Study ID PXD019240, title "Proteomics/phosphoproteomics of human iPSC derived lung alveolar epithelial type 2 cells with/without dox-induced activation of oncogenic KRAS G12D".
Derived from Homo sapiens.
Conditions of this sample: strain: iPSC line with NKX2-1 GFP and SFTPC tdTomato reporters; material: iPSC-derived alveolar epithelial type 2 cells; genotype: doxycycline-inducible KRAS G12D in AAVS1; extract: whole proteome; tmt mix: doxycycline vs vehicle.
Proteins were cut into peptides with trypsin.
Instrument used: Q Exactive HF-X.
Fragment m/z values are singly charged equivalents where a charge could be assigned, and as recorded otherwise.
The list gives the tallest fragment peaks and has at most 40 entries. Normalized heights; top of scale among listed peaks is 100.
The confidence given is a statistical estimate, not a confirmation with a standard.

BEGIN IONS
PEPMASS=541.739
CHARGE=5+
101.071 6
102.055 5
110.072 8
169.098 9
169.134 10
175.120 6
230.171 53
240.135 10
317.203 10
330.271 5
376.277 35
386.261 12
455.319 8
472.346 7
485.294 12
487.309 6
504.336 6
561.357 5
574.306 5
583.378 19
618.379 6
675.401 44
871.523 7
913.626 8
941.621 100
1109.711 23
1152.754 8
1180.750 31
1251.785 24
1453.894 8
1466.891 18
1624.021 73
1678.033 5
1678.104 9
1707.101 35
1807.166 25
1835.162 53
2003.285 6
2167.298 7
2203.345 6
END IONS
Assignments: {"376.277": "y(1) +K(tmt)", "504.336": "y(2) +Q", "561.357": "y(3) +G", "618.379": "y(4) +G", "675.401": "y(5) +G", "871.523": "y(7) +PV", "1453.894": "y(10) +PK(tmt)Q", "317.203": "b(1) +(tmt)-S", "485.294": "b(3) +PA", "941.621": "b(5) +VK(tmt)", "1109.711": "b(7) +PA", "1180.750": "b(8) +A", "1251.785": "b(9) +A", "487.309": "y(2)-NH3", "2203.345": "y(16)-NH3", "386.261": "a(2)", "913.626": "a(5)", "1152.754": "a(8)", "169.098": "internal PA", "240.135": "internal PAA", "455.319": "internal K(tmt)P", "583.378": "internal PK(tmt)Q", "101.071": "imm(Q)", "230.171": "tag ion"}
Rank 1: (tmt)-SPAVK(tmt)PAAAPK(tmt)QPVGGGQK(tmt)
ID confidence: 99%
Mods: a TMT 6/10/11-plex tag on the N-terminus, a TMT 6/10/11-plex tag on K5, a TMT 6/10/11-plex tag on K11 and a TMT 6/10/11-plex tag on K19
Theoretical neutral mass: 2703.6571 Da
Cleavages seen: 12 of 18
From protein: Nucleolar and coiled-body phosphoprotein 1 (NOLC1, Q14978)
Neutral mass: 2703.659 Da
Stretches of unproven order: P2-A3, V4-K5, P6-A7, P10-Q12, P13-V14